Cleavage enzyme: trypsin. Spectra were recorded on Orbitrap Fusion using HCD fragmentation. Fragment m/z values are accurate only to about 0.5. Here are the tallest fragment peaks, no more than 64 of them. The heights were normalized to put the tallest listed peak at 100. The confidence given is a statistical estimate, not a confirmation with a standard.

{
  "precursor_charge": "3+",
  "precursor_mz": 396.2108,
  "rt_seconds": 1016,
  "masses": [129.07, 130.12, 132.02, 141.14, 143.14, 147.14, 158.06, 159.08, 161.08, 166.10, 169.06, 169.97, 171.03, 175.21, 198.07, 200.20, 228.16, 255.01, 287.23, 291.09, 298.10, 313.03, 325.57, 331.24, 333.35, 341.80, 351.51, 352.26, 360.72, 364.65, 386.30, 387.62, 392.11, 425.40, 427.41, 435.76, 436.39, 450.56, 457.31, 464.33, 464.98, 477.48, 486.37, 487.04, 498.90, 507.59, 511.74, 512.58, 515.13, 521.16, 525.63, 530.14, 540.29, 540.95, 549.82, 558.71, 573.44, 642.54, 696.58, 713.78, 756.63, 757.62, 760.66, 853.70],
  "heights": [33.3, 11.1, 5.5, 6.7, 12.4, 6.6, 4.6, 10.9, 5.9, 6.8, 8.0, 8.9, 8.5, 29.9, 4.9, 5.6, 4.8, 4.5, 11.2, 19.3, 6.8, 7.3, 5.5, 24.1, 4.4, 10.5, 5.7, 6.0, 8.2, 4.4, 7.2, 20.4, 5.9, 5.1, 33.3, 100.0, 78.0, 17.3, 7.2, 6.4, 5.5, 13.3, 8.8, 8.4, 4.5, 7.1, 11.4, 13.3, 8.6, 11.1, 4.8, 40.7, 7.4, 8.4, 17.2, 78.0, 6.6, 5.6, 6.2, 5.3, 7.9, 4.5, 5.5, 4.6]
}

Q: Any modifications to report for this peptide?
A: None to report.

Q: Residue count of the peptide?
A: It contains 11 residues.

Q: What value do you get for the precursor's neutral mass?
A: 1185.611 Da, where the mass equals 3 times (m/z − 1.00728).

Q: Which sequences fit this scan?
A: AGSTPAELERR
ID confidence: 0.99

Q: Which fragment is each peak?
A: 175.21 y(1), 331.24 y(2), 573.44 y(4), 287.23 y(4)^2, 387.62 y(6)^2, 435.76 y(7)^2, 291.09 y(7)^3, 486.37 y(8)^2, 530.14 y(9)^2, 558.71 y(10)^2, 129.07 b(2), 158.06 y(1)-NH3, 477.48 y(8)-H2O^2, 198.07 b(3)-H2O

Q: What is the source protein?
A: Dimethylmenaquinone methyltransferase (TK0001_1870, A0A2N9AMF5), residues 232 to 242; number of other genes with the same peptide: 1.